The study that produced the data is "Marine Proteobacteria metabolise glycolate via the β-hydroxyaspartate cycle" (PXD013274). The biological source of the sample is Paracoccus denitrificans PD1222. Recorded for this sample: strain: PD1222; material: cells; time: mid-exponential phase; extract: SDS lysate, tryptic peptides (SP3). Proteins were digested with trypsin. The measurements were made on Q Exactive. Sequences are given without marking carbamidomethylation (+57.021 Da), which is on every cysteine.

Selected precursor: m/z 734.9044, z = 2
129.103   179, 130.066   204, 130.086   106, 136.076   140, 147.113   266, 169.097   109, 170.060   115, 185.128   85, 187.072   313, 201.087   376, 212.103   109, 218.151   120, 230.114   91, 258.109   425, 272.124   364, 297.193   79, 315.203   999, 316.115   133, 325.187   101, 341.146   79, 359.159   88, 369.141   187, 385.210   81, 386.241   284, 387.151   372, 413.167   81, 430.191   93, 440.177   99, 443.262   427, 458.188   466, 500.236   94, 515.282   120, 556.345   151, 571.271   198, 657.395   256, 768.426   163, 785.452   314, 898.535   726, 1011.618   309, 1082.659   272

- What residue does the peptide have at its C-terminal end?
  Lysine (K)

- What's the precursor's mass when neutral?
  1467.794 Da, which is the difference m/z − 1.00728 multiplied by 2.

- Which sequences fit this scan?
  ADAEAILQTIGAPAK [firm, 99%]

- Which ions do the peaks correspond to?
  129.10: y1-H2O | 130.09: y1-NH3 | 147.11: y1 | 169.10: internal AP | 185.13: internal AI | 187.07: b2 | 201.09: internal AE | 218.15: y2 | 230.11: a3 | 258.11: b3 | 272.12: internal AEA | 297.19: y3-H2O | 315.20: y3 | 316.12: internal DAE | 359.16: a4 | 369.14: b4-H2O | 385.21: internal AEAI | 386.24: y4 | 387.15: b4 | 430.19: a5 | 440.18: b5-H2O | 443.26: y5 | 458.19: b5 | 556.35: y6 | 571.27: b6 | 657.40: y7 | 768.43: y8-NH3 | 785.45: y8 | 898.54: y9 | 1011.62: y10 | 1082.66: y11

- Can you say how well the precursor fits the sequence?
  With a calculated m/z of 734.9039, the error comes to +0.6 ppm.

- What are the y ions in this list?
  y1, y2, y3, y4, y5, y6, y7, y8, y9, y10 and y11.

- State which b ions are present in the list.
  b2, b3, b4, b5 and b6.

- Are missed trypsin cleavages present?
  Missed sites: 0.